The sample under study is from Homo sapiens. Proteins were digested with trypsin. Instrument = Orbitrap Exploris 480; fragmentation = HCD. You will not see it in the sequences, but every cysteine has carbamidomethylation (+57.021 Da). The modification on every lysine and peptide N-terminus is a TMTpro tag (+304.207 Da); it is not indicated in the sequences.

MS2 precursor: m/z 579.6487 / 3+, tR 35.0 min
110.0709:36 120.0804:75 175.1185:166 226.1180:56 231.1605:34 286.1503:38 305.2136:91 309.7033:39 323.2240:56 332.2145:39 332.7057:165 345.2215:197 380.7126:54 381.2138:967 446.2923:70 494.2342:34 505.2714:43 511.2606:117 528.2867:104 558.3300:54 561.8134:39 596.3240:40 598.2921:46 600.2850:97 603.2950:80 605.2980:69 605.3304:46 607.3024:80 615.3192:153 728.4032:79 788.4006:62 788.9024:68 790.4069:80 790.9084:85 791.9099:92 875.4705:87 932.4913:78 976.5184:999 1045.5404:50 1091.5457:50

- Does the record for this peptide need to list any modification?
  Yep: deamidation on N4.

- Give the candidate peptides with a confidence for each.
  RNAN[Deamidated]TFISPQQR, probability 99%

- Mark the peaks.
  imm. F 120.0804, y1 175.1185, internal PQ 226.1180, b1^2+ 231.1605, y2-NH3 286.1503, whole tag 305.2136, b4^2+ 381.2138, b6^2+ 505.2714, y4-NH3 511.2606, y4 528.2867, b2-NH3 558.3300, b7^2+ 561.8134, b8-H2O^2+ 596.3240, y5-NH3 598.2921, b8^2+ 605.3304, y5 615.3192, y6 728.4032, y7 875.4705, y8 976.5184, y9 1091.5457

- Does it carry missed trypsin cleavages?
  Yes, 1: after R1.